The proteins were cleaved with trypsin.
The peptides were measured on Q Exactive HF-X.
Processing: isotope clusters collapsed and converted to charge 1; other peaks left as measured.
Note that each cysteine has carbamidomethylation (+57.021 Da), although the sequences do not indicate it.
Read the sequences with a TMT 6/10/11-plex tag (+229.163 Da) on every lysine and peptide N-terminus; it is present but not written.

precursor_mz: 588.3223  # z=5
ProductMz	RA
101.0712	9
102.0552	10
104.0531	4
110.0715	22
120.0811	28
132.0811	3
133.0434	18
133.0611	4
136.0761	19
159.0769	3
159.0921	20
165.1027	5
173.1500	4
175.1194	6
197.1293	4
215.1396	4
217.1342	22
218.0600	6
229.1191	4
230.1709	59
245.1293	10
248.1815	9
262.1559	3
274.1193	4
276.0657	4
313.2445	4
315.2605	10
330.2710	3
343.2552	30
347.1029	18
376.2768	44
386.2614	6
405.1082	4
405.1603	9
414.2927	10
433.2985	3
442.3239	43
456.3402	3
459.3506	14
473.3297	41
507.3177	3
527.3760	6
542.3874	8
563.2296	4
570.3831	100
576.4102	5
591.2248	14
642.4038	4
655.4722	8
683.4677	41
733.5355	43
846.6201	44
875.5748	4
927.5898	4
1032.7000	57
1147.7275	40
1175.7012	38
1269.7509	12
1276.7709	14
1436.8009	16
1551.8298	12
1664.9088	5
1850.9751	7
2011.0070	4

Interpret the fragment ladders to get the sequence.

The 5+ precursor at m/z 588.3223 corresponds to a neutral mass of 2936.575 Da.

y fragments, read from the C-terminus, starting with one water and one proton (19.018):
y1 376.2768: +357.2590 = K(+229.16)
y2 733.5355: +357.2587 = K(+229.16)
y3 846.6201: +113.0846 = L/I
y4 1032.7000: +186.0799 = W
y5 1147.7275: +115.0275 = D
y6 1276.7709: +129.0434 = E
y7 1436.8009: +160.0300 = C(+57.02)
y8 1551.8298: +115.0289 = D
y9 1664.9088: +113.0790 = L/I
y? 1850.9751: +186.0663 = a gap consistent with W, or A + D, or E + G
y? 2011.0070: +160.0319 = C(+57.02)
Spacing between the final y ion and MH+: 926.58 = an open gap

Reading the b ions from the N-terminus, with a proton (1.007) as the start:
b1 343.2552: +342.2479 = L/I with the terminal +229.16
b2 442.3239: +99.0687 = V
b3 570.3831: +128.0592 = Q
b4 683.4677: +113.0846 = L/I
b6 927.5898: +244.1221 = a gap consistent with F + P, or L/I + M

These singly charged ions give only part of the sequence: LVQL<244.1221>C<186.0663>LDCEDWLKK. Any L could be I.

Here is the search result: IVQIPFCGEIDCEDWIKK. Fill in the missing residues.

244.1221: PF, 244.121 by calculation
186.0663: GE, 186.064 by calculation
The peptide's calculated mass is 2936.575 Da.

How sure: 99%
What each peak is:
376.2768: y1
733.5355: y2
846.6201: y3
1032.7000: y4
1147.7275: y5
1276.7709: y6
1436.8009: y7
1551.8298: y8
1664.9088: y9
1850.9751: y11
2011.0070: y12
343.2552: b1
442.3239: b2
570.3831: b3
683.4677: b4
927.5898: b6
315.2605: a1
542.3874: a3
655.4722: a4
217.1342: internal-PF-CO
218.0600: internal-CG
229.1191: internal-ID
245.1293: internal-PF
276.0657: internal-DC
347.1029: internal-CGE
405.1082: internal-DCE
405.1603: internal-PFC
591.2248: internal-PFCGE
101.0712: immonium Q
102.0552: immonium E
120.0811: immonium F
133.0434: immonium C(cam)
159.0921: immonium W
230.1709: whole tag